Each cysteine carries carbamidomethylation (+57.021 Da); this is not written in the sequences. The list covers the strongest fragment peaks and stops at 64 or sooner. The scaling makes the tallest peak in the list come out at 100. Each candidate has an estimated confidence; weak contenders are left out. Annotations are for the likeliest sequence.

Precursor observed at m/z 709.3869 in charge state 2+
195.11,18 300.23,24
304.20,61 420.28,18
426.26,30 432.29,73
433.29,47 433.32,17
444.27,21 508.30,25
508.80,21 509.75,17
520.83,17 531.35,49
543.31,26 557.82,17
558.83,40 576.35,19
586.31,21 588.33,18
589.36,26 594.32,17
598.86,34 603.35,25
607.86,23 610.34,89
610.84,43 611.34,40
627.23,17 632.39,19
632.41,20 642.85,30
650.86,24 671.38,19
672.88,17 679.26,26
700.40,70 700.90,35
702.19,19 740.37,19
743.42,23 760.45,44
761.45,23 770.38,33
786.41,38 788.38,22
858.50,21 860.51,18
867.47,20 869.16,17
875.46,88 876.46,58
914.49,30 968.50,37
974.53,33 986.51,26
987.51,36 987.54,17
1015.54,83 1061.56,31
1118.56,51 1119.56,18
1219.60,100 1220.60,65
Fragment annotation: y2 +VW at 304.20; y3 +K at 432.29; y4 +V at 531.35; y5 +T at 632.41; y6 +Q at 760.45; y7 +D at 875.46; y8 +V at 974.53; y9 +S at 1061.56; y10 +G at 1118.56; y11 +T at 1219.60; y11(2+) at 610.34; b3 +VVT at 300.23; b5 +GS at 444.27; b6 +V at 543.31; b8 +DQ at 786.41; b10 +TV at 986.51; b11(2+) +K at 557.82; y6-17 at 743.42; b5-18 at 426.26; b10-18 at 968.50; p-18(2+) at 700.40; y6 isotope at 761.45; y7 isotope at 876.46; y10 isotope at 1119.56; y11 isotope at 1220.60
Top candidate: VVTGSVDQTVKVW
Certainty: secure, 99%
Modified residues: none
Theoretical neutral mass: 1416.7613 Da
Precursor error: -1.4 ppm
Bonds covered: 10 of 12
Precursor neutral mass: 1416.759 Da
Residues the ladder does not order: V12-W13

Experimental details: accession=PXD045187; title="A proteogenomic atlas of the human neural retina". Source organism: Homo sapiens. Recorded for this sample: material: neural retina; clinical group: healthy (no visual impairment). The proteins underwent chymotrypsin digestion. What were the spectra measured on? timsTOF Pro 2. Expect fragment mass errors of up to 0.5 m/z.